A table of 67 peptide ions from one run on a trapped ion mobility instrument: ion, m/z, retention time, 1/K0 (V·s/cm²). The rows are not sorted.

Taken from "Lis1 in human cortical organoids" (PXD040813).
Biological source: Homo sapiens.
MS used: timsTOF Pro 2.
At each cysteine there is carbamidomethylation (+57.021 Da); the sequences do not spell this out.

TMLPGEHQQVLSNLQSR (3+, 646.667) RT 41.1 min; 1/K0 = 0.818
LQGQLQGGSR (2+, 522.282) RT 8.0 min; 1/K0 = 0.798
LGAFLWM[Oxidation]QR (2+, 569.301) RT 54.5 min; 1/K0 = 0.851
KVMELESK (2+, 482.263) RT 8.5 min; 1/K0 = 0.794
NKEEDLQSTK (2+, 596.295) RT 3.9 min; 1/K0 = 0.874
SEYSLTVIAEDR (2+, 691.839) RT 47.7 min; 1/K0 = 0.964
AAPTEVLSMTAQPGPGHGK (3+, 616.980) RT 37.0 min; 1/K0 = 0.839
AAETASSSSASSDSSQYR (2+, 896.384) RT 9.5 min; 1/K0 = 1.028
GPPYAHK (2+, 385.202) RT 0.3 min; 1/K0 = 0.694
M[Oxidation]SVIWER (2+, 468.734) RT 28.5 min; 1/K0 = 0.786
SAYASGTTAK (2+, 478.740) RT 3.8 min; 1/K0 = 0.803
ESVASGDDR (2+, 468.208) RT 0.3 min; 1/K0 = 0.754
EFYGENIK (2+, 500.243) RT 26.4 min; 1/K0 = 0.811
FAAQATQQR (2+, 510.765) RT 7.9 min; 1/K0 = 0.808
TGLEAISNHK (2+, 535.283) RT 12.2 min; 1/K0 = 0.856
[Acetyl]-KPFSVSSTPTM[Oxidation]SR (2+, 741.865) RT 50.1 min; 1/K0 = 0.969
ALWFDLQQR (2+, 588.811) RT 60.5 min; 1/K0 = 0.864
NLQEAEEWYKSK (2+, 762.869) RT 33.7 min; 1/K0 = 1.021
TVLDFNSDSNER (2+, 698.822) RT 34.6 min; 1/K0 = 0.944
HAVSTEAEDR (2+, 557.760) RT 2.8 min; 1/K0 = 0.828
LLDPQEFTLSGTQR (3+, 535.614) RT 57.0 min; 1/K0 = 0.809
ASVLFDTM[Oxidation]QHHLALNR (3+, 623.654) RT 40.4 min; 1/K0 = 0.845
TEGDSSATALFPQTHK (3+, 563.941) RT 31.2 min; 1/K0 = 0.830
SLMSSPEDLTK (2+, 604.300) RT 38.9 min; 1/K0 = 0.882
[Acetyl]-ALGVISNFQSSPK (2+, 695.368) RT 27.4 min; 1/K0 = 0.974
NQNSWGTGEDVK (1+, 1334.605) RT 17.4 min; 1/K0 = 1.526
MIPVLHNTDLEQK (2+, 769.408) RT 39.2 min; 1/K0 = 1.015
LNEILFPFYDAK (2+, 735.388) RT 74.5 min; 1/K0 = 0.964
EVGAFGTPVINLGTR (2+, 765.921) RT 60.9 min; 1/K0 = 0.979
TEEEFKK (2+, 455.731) RT 2.9 min; 1/K0 = 0.749
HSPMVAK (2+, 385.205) RT 2.2 min; 1/K0 = 0.761
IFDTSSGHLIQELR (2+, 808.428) RT 52.0 min; 1/K0 = 1.057
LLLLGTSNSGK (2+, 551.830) RT 40.8 min; 1/K0 = 0.876
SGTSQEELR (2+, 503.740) RT 6.2 min; 1/K0 = 0.788
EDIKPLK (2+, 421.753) RT 9.3 min; 1/K0 = 0.760
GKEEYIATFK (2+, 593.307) RT 24.4 min; 1/K0 = 0.894
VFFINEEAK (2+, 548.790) RT 44.0 min; 1/K0 = 0.893
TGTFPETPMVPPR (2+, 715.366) RT 47.4 min; 1/K0 = 0.950
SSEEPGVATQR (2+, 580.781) RT 9.0 min; 1/K0 = 0.871
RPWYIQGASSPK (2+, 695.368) RT 27.4 min; 1/K0 = 0.972
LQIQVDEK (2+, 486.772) RT 25.3 min; 1/K0 = 0.811
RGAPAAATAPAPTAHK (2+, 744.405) RT 7.4 min; 1/K0 = 0.955
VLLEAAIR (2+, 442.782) RT 40.3 min; 1/K0 = 0.772
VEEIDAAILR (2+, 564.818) RT 47.9 min; 1/K0 = 0.860
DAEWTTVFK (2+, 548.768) RT 54.7 min; 1/K0 = 0.817
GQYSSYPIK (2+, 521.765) RT 19.9 min; 1/K0 = 0.848
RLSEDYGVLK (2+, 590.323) RT 26.6 min; 1/K0 = 0.902
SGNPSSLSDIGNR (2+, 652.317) RT 23.0 min; 1/K0 = 0.899
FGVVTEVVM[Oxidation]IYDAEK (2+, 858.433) RT 74.0 min; 1/K0 = 1.039
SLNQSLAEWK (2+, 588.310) RT 40.2 min; 1/K0 = 0.865
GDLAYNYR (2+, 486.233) RT 21.1 min; 1/K0 = 0.809
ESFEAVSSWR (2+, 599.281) RT 43.0 min; 1/K0 = 0.857
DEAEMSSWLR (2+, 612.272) RT 52.0 min; 1/K0 = 0.873
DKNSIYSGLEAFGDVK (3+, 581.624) RT 58.0 min; 1/K0 = 0.836
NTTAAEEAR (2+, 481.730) RT 0.8 min; 1/K0 = 0.774
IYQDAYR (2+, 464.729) RT 12.9 min; 1/K0 = 0.767
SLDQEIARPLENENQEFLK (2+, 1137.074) RT 57.0 min; 1/K0 = 1.198
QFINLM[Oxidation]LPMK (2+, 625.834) RT 64.3 min; 1/K0 = 0.900
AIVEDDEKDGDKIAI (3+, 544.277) RT 38.8 min; 1/K0 = 0.797
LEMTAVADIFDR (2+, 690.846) RT 70.1 min; 1/K0 = 0.937
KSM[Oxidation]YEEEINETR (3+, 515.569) RT 15.6 min; 1/K0 = 0.776
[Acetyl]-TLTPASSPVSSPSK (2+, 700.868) RT 20.0 min; 1/K0 = 0.950
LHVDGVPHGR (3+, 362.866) RT 7.4 min; 1/K0 = 0.688
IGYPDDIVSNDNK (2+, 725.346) RT 38.4 min; 1/K0 = 0.954
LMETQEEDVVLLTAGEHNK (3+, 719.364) RT 52.4 min; 1/K0 = 0.955
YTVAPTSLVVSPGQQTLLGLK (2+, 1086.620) RT 72.3 min; 1/K0 = 1.206
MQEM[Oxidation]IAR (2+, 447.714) RT 9.3 min; 1/K0 = 0.786